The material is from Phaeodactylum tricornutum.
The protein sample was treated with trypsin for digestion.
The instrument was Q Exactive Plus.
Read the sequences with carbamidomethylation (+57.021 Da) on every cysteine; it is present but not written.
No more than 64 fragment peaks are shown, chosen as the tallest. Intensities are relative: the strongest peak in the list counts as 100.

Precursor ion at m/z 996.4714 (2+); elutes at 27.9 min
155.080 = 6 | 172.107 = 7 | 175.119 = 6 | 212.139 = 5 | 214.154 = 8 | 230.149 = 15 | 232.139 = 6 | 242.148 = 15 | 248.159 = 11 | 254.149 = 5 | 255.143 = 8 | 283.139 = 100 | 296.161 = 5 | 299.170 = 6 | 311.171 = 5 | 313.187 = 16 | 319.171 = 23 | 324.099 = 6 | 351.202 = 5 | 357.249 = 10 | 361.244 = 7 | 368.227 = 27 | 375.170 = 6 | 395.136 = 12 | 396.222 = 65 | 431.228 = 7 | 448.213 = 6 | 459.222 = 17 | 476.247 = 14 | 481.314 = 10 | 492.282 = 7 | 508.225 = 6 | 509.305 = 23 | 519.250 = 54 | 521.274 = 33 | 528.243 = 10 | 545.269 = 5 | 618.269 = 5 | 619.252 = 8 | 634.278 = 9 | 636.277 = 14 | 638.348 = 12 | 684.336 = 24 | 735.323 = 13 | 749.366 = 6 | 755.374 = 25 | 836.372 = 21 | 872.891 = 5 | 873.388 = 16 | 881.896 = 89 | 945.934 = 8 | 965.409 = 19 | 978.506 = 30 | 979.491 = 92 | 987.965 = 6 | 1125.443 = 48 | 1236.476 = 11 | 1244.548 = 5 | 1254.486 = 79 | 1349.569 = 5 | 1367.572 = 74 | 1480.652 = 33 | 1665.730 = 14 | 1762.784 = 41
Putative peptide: TKPGQIIECETTDAESGR
Posterior probability: 99%
Calculated monoisotopic mass: 1990.9266 Da
Backbone bonds with an ion: 16 of 17
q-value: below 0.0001
Species: Phaeodactylum tricornutum
Annotated peaks:
| m/z | ion |
|---|---|
| 155.080 | internal-PG |
| 175.119 | y1 |
| 212.139 | b2-H2O |
| 214.154 | internal-QI-CO |
| 230.149 | b2 |
| 232.139 | y2 |
| 242.148 | internal-QI |
| 283.139 | internal-PGQ |
| 299.170 | internal-GQI |
| 319.171 | y3 |
| 396.222 | internal-PGQI |
| 448.213 | y4 |
| 509.305 | internal-PGQII |
| 519.250 | y5 |
| 634.278 | y6 |
| 638.348 | internal-PGQIIE |
| 735.323 | y7 |
| 836.372 | y8 |
| 872.891 | y16-H2O++ |
| 873.388 | y16-NH3++ |
| 881.896 | y16++ |
| 945.934 | y17++ |
| 965.409 | y9 |
| 1125.443 | y10 |
| 1236.476 | y11-H2O |
| 1254.486 | y11 |
| 1349.569 | y12-H2O |
| 1367.572 | y12 |
| 1480.652 | y13 |
| 1665.730 | y15 |
| 1762.784 | y16 |